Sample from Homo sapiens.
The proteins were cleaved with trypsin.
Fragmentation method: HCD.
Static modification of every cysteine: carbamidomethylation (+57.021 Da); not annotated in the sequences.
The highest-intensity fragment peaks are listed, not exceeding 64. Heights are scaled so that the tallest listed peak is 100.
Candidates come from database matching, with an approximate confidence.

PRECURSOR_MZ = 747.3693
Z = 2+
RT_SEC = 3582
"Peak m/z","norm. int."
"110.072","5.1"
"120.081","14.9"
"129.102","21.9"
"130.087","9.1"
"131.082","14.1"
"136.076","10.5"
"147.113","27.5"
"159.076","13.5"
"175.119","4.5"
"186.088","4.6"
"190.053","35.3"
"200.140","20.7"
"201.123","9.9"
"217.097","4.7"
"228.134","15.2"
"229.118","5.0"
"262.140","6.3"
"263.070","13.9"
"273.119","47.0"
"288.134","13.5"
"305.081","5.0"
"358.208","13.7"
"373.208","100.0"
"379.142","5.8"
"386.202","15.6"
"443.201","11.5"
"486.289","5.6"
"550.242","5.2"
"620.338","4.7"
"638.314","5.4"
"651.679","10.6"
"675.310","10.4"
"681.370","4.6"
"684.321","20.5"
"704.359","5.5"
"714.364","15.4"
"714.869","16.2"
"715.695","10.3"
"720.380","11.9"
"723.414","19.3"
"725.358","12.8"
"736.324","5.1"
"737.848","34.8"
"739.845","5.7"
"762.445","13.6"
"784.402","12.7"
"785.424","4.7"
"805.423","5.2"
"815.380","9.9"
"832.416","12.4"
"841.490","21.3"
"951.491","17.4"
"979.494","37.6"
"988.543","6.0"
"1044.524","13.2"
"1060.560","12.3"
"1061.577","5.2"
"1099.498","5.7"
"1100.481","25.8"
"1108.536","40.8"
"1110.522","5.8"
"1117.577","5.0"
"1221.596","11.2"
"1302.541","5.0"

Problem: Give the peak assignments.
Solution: y1+ +K 147.113; y3+ +PE 373.208; y4+ +L 486.289; y6+ +M[+15.9949]A 704.359; y7+ +Q 832.416; y8+ +F 979.494; y9+ +E 1108.536; b2+ +SA 159.076; b3+ +N 273.119; b4+ +I 386.202; y1-H2O+ 129.102; y1-NH3+ 130.087; a2+ 131.082; a4+ 358.208; imm(F) 120.081

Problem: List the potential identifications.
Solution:
#1 SANIEFQM[+15.9949]ALPEK (almost certain)